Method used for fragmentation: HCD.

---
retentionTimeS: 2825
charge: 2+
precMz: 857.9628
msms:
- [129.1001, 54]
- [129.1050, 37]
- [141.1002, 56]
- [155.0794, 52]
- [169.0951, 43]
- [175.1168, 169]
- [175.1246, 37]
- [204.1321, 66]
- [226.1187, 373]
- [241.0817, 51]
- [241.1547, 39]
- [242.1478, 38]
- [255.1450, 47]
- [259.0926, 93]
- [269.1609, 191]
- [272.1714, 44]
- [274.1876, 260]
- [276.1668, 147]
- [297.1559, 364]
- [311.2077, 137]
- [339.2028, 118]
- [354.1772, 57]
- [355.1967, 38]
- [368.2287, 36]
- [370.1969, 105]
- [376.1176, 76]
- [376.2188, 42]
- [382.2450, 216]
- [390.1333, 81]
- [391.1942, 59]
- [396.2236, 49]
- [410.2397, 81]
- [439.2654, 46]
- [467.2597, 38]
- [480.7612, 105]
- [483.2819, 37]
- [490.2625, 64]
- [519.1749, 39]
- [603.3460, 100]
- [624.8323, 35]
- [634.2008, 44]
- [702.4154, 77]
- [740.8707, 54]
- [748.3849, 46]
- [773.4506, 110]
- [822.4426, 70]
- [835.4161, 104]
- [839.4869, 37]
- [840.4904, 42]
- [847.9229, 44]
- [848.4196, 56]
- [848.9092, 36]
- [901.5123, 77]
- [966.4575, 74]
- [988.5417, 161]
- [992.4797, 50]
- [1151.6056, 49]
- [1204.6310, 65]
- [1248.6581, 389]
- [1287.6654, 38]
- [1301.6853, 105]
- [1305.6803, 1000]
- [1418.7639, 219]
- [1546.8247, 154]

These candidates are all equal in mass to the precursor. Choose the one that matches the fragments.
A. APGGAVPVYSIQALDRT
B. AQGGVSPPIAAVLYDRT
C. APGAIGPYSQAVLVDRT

Which one? C, APGAIGPYSQAVLVDRT. How many b and y ions does each candidate match? 7 for A, 3 for B and 20 for C.

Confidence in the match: 0.99
Annotated peaks:
y2 276.1668
y3 391.1942
y4 490.2625
y5 603.3460
y6 702.4154
y7 773.4506
y8 901.5123
y9 988.5417
y10 1151.6056
y11 1248.6581
y11++ 624.8323
y12 1305.6803
y13 1418.7639
y15 1546.8247
y16++ 822.4426
b2 169.0951
b3 226.1187
b4 297.1559
b5 410.2397
b6 467.2597
y12-H2O 1287.6654
a2 141.1002
a4 269.1609
a5 382.2450
a6 439.2654
int. GAI 242.1478
int. PGAI 339.2028
int. PGAIG 396.2236